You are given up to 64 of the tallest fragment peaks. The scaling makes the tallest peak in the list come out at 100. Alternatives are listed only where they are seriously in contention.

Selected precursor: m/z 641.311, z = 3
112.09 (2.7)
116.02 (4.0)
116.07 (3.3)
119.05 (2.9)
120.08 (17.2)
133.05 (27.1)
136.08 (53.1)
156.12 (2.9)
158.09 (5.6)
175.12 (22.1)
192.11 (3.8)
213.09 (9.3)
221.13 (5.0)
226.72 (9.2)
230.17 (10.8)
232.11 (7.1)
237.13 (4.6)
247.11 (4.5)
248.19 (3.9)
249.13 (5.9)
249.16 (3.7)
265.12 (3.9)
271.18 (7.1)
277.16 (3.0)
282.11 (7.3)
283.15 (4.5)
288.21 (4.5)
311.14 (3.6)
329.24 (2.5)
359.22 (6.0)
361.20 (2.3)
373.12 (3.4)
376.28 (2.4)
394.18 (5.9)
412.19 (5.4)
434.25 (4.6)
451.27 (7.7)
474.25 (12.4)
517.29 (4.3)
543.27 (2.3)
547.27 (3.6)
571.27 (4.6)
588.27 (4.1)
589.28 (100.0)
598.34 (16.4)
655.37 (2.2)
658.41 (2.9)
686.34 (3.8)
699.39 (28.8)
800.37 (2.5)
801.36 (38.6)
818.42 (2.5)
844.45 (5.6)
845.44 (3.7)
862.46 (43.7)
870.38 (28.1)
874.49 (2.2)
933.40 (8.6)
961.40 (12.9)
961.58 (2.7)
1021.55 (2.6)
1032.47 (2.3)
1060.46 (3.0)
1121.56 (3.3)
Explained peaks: 589.28 is b3+ | 136.08 is Y immonium | 862.46 is y6+ | 801.36 is b5+ | 699.39 is y5+ | 133.05 is C(cam) immonium | 175.12 is y1+ | 120.08 is F immonium | 598.34 is y4+ | 961.40 is b6+ | 474.25 is b2+ | 230.17 is intact tag | 213.09 is internal DP | 933.40 is a6+ | 451.27 is y3+ | 271.18 is y2-NH3+ | 359.22 is b1+ | 249.13 is internal TF | 394.18 is internal YTF-H2O | 158.09 is y1-NH3+ | 844.45 is y6-H2O+ | 412.19 is internal YTF | 221.13 is internal TF-CO | 571.27 is b3-H2O+ | 237.13 is internal YT-CO | 434.25 is y3-NH3+ | 288.21 is y2+ | 283.15 is internal FY-CO | 247.11 is internal YT-H2O | 265.12 is internal YT | 686.34 is b4+ | 249.16 is internal YL-CO | 845.44 is y6-H2O+ 13C | 311.14 is internal FY | 373.12 is internal PDC[Carbamidomethyl] | 1121.56 is y8+ | 277.16 is internal YL | 1060.46 is b7+ | 112.09 is R-NH3 immonium | 1032.47 is a7+
Peptide call: [TMT6plex]-EDDPDC[Carbamidomethyl]VYTFYLR - very strong, 99%
Modifications: a TMT 6/10/11-plex tag on the N-terminus and carbamidomethylation on C6 | Monoisotopic mass: 1920.8767 Da | Intensity explained: 82% | Protein match: PLAT domain-containing protein 1 (PLAT1, O65660) | Location: 24-36 | Measured neutral mass: 1920.911 Da | Order not shown by the fragments: none

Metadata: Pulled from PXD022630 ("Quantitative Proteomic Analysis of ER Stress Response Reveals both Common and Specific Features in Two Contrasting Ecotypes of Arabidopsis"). This sample is of Arabidopsis thaliana origin. Recorded for this sample: material: whole seedlings. Proteolysis: trypsin. Which instrument and fragmentation? Q Exactive and HCD.